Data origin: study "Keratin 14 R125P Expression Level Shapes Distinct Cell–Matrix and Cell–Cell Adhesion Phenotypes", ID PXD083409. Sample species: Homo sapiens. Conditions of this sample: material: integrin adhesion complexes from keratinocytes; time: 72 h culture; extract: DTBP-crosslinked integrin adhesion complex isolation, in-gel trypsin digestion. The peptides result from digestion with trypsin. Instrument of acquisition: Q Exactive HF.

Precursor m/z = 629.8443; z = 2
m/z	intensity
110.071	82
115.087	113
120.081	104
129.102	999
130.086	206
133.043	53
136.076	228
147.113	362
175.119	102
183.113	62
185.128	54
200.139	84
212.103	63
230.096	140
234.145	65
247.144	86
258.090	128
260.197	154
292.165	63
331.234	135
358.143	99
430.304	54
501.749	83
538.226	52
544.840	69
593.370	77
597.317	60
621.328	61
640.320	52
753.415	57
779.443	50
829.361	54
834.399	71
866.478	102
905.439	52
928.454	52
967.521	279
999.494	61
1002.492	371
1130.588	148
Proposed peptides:
- KYTSWYVALK (0.99)
PTMs: none
Intensity explained: 59%
Cleavages seen: 9 of 9
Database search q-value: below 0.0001
Protein: Fibroblast growth factor 2 (FGF2, P09038)
Protein's organism: Homo sapiens
Order taken from the database: none
What each peak is: y(1)+ at 147.113, y(2)+ at 260.197, y(3)+ at 331.234, y(4)+ at 430.304, y(5)+ at 593.370, y(6)+ at 779.443, y(7)+ at 866.478, y(8)+ at 967.521, y(9)+ at 1130.588, b(2)+ at 292.165, b(7)+ at 928.454, b(8)+ at 999.494, y(1)-H2O+ at 129.102, y(1)-NH3+ at 130.086, precursor-NH3++ at 621.328, int(YTSW) at 538.226, imm Y at 136.076